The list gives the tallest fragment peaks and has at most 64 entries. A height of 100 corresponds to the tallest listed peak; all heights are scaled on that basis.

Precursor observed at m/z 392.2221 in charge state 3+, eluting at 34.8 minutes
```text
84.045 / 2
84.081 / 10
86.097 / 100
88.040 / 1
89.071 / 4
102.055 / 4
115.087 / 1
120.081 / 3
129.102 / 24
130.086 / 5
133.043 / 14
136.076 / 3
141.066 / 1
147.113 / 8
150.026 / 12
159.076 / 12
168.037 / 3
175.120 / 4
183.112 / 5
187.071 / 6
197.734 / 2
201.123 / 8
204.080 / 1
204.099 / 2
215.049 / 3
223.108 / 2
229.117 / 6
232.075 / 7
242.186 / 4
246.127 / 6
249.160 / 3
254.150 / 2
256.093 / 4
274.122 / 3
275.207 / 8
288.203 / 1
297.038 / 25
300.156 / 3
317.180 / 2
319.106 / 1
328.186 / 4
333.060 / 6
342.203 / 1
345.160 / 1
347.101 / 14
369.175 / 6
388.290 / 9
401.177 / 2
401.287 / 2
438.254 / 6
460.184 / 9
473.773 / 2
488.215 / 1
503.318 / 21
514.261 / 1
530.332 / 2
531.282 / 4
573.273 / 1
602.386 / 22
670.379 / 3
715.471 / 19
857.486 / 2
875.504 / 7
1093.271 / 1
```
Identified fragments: 147.113 y1 +K; 275.207 y2 +K; 388.290 y3 +L; 503.318 y4 +D; 602.386 y5 +V; 715.471 y6 +L; 875.504 y7 +C(+57.02); 438.254 y7^2+; 473.773 y8^2+ +A; 531.282 y9^2+ +D; 229.117 b2 +ID; 300.156 b3 +A; 460.184 b4 +C(+57.02); 573.273 b5 +L; 129.102 y1-18; 130.086 y1-17; 857.486 y7-18; 201.123 a2; 159.076 internal DA-28; 187.071 internal DA; 204.080 internal AC(+57.02)-28; 232.075 internal AC(+57.02); 242.186 internal LK; 246.127 internal C(+57.02)L-28; 274.122 internal C(+57.02)L; 328.186 internal LVD; 345.160 internal AC(+57.02)L; 347.101 internal DAC(+57.02); 488.215 internal C(+57.02)LVD; 84.081 imm(K-17); 86.097 imm(L/I); 88.040 imm(D); 133.043 imm(C(cam))
Proposed peptide: IDAC(+57.02)LVDLKK - secure
Theoretical neutral mass: 1173.6427 Da
Error: +1.5 ppm
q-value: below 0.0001
Stretches of unproven order: none

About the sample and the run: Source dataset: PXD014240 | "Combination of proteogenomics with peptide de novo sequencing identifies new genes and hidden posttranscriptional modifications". Source organism: Sordaria macrospora. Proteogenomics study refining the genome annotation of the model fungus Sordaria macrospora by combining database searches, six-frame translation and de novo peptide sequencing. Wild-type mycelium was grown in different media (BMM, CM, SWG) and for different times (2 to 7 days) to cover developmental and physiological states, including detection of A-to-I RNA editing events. Sample details: strain: R19027 (wild type); genotype: wild type; genome: PRJNA391581; material: mycelium; time: 7 days; medium: BMM liquid medium; method: trypsin digestion, pH 8. Digestion: trypsin.